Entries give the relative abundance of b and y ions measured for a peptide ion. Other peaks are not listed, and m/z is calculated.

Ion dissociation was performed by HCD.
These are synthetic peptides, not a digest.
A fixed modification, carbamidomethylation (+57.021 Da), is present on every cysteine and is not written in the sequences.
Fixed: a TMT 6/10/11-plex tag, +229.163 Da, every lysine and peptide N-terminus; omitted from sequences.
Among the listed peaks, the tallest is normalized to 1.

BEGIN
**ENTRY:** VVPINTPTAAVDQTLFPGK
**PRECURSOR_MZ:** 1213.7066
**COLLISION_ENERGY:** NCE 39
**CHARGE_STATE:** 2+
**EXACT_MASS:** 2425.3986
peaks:
329.2386/1.00 (b1)
376.2757/0.17 (y1)
428.3070/0.88 (b2)
433.2972/0.05 (y2)
525.3598/0.04 (b3)
530.3500/0.91 (y3)
638.4438/0.07 (b4)
677.4184/0.19 (y4)
752.4868/0.10 (b5)
790.5024/0.04 (y5)
853.5345/0.09 (b6)
891.5501/0.03 (y6)
1019.6087/0.04 (y7)
1051.6349/0.02 (b8)
1122.6720/0.02 (b9)
1134.6356/0.03 (y8)
1193.7091/0.03 (b10)
1233.7041/0.02 (y9)
1292.7776/0.01 (b11)
1304.7412/0.02 (y10)
1407.8044/0.01 (b12)
END

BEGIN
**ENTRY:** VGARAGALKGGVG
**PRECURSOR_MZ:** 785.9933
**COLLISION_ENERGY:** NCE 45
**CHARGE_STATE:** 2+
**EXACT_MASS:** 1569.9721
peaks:
329.2386/1.00 (b1)
386.2601/0.82 (b2)
457.2972/0.55 (b3)
613.3983/0.41 (b4)
621.8776/0.05 (y12++)
641.9216/0.09 (b9++)
646.4086/0.35 (y5)
670.4324/0.12 (b10++)
684.4354/0.07 (b5)
698.9431/0.11 (b11++)
741.4569/0.12 (b6)
759.4926/0.22 (y6)
812.4940/0.14 (b7)
830.5297/0.10 (y7)
887.5512/0.17 (y8)
925.5781/0.28 (b8)
958.5883/0.15 (y9)
1242.7479/0.16 (y12)
END

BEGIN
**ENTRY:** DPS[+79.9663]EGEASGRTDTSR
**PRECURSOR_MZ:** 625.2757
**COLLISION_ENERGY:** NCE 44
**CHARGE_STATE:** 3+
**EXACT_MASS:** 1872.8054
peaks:
175.1190/0.61 (y1)
262.1510/0.09 (y2)
345.1971/1.00 (b1)
363.1987/0.67 (y3)
368.1908/0.03 (y6++)
440.2176/0.03 (y8++)
442.2499/0.06 (b2)
475.7361/0.27 (y9++)
478.2256/0.09 (y4)
568.7682/0.19 (y11++)
579.2733/0.18 (y5)
633.2895/0.07 (y12++)
END

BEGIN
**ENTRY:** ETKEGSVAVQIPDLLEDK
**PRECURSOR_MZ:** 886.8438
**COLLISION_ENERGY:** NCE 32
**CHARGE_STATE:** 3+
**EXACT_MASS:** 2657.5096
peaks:
359.2128/0.01 (b1)
376.2757/0.15 (y1)
473.7841/0.03 (b4++)
491.3027/0.07 (y2)
529.8002/0.12 (y7++)
545.8109/0.04 (b6++)
586.3422/0.03 (y8++)
595.3451/0.10 (b7++)
620.3453/0.11 (y3)
630.8636/0.32 (b8++)
680.3978/0.36 (b9++)
733.4293/0.08 (y4)
735.4243/0.01 (y11++)
744.4271/1.00 (b10++)
800.9692/0.42 (b11++)
846.5134/0.08 (y5)
907.0090/0.04 (b13++)
961.5403/0.03 (y6)
963.5510/0.01 (b14++)
1058.5931/0.45 (y7)
1171.6771/0.05 (y8)
1189.6829/0.01 (b7)
1260.7200/0.02 (b8)
1299.7357/0.02 (y9)
1359.7885/0.02 (b9)
1487.8469/0.02 (b10)
1600.9310/0.02 (b11)
END

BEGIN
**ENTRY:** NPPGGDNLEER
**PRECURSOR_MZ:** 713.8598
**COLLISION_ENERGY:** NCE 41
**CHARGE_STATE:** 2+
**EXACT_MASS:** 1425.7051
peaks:
175.1190/0.45 (y1)
304.1616/0.45 (y2)
344.2131/1.00 (b1)
433.2041/0.05 (y3)
441.2659/0.14 (b2)
493.7305/0.15 (y9++)
542.2569/0.10 (y10++)
546.2882/0.06 (y4)
595.3401/0.03 (b4)
652.3616/0.03 (b5)
660.3311/0.59 (y5)
767.3885/0.16 (b6)
775.3581/0.03 (y6)
832.3795/0.06 (y7)
881.4315/0.23 (b7)
889.4010/0.25 (y8)
986.4537/0.36 (y9)
994.5155/0.03 (b8)
1083.5065/0.51 (y10)
1123.5581/0.02 (b9)
END

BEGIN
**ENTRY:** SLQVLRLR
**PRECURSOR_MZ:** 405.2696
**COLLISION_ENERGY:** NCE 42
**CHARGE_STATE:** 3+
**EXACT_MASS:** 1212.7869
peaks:
175.1190/0.78 (y1)
222.6557/0.02 (y3++)
279.1977/0.04 (y4++)
288.2030/0.34 (y2)
317.2022/1.00 (b1)
328.7319/0.05 (y5++)
392.7612/0.08 (y6++)
430.2863/0.92 (b2)
444.3041/0.04 (y3)
449.3033/0.12 (y7++)
463.8029/0.05 (b6++)
557.3882/0.04 (y4)
558.3448/0.58 (b3)
656.4566/0.05 (y5)
657.4133/0.10 (b4)
770.4974/0.03 (b5)
784.5152/0.03 (y6)
897.5992/0.01 (y7)
END

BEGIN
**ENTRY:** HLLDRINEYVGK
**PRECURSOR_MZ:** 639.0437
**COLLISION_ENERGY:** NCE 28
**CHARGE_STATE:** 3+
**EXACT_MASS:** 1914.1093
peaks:
367.2291/0.28 (b1)
376.2757/0.36 (y1)
432.7663/0.24 (b5++)
433.2972/0.51 (y2)
480.3132/0.18 (b2)
532.3656/0.28 (y3)
546.3298/0.22 (b7++)
593.3973/0.24 (b3)
604.3535/1.00 (y8++)
610.8511/0.72 (b8++)
661.8669/0.12 (y9++)
692.3828/0.33 (b9++)
695.4290/0.34 (y4)
708.4242/0.37 (b4)
718.4089/0.25 (y10++)
741.9169/0.18 (b10++)
774.9510/0.55 (y11++)
938.5145/0.10 (y6)
END

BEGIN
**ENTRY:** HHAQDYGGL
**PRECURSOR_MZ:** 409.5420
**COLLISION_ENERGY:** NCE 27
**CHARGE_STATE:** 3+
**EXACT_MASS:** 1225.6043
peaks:
132.1019/0.28 (y1)
189.1234/0.16 (y2)
246.1448/0.01 (y3)
252.6477/0.11 (b2++)
288.1662/0.12 (b3++)
352.1955/0.25 (b4++)
367.2291/0.11 (b1)
409.2082/0.06 (y4)
409.7090/1.00 (b5++)
491.2406/0.13 (b6++)
504.2880/0.13 (b2)
519.7513/0.55 (b7++)
548.2621/0.59 (b8++)
575.3251/0.15 (b3)
703.3837/0.02 (b4)
818.4106/0.02 (b5)
END